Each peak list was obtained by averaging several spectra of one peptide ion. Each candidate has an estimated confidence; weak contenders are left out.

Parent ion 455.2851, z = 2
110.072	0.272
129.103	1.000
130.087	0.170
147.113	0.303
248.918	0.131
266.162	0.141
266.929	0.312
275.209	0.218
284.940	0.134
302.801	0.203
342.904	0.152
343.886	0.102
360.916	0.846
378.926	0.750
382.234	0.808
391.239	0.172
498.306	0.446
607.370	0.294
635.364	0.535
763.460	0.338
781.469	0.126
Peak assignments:
147.113  y1+ +K
275.209  y2+ +K
498.306  b4+
635.364  b5+ +H
763.460  b6+ +K
382.234  b6++
129.103  y1-H2O+
130.087  y1-NH3+
607.370  a5+
266.162  int HK
110.072  Imm-H
Leading candidate: RLVEHKK, probability 98%
Modifications: none; Molecular formula: C40H72N14O10; Calculated monoisotopic mass: 908.5556 Da; Bonds covered: 3 of 6; Stretches of unproven order: R1-E4

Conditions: The sample material stems from Escherichia coli. MS2 fragmentation method: HCD.